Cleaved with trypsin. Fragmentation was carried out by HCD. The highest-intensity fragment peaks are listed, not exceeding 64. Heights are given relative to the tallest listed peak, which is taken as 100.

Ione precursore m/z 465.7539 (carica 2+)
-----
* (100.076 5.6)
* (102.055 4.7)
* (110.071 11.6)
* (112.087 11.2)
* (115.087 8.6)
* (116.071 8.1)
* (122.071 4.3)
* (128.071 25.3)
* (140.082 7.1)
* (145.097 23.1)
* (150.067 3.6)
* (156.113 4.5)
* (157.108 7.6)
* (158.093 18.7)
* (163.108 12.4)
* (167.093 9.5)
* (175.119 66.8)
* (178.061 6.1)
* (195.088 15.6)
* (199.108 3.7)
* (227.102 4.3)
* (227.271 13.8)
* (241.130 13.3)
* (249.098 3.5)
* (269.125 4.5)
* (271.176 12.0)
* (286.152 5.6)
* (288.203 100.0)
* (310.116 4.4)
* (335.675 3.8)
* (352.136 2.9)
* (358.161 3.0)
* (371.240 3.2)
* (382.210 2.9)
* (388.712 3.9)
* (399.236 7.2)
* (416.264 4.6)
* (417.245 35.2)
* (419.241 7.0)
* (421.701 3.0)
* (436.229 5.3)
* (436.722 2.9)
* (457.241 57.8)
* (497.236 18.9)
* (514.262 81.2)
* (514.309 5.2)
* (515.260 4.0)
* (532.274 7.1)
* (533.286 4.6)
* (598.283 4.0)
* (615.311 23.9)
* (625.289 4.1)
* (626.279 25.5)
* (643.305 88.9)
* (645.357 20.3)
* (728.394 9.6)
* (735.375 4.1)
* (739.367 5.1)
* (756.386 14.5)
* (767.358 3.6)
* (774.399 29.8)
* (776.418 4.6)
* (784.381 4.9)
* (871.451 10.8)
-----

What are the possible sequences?
RELDEIR, 99%

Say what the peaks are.
102.055 -> imm E | 112.087 -> imm R-NH3 | 157.108 -> y1-H2O+ | 158.093 -> y1-NH3+ | 175.119 -> y1+ | 269.125 -> b2-NH3+ | 271.176 -> y2-NH3+ | 286.152 -> b2+ | 288.203 -> y2+ | 358.161 -> internal ELD | 371.240 -> a3+ | 382.210 -> b3-NH3+ | 399.236 -> b3+ | 417.245 -> y3+ | 457.241 -> precursor-NH3++ | 497.236 -> b4-NH3+ | 514.262 -> b4+ | 532.274 -> y4+ | 615.311 -> a5+ | 625.289 -> b5-H2O+ | 626.279 -> b5-NH3+ | 643.305 -> b5+ | 645.357 -> y5+ | 728.394 -> a6+ | 739.367 -> b6-NH3+ | 756.386 -> b6+ | 774.399 -> y6+

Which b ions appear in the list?
b2, b3, b4, b5 and b6.

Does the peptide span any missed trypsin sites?
1 (after R1).

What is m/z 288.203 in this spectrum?
mz=288.203; ion=y2+; description=the last 2 residues (IR), charge 1+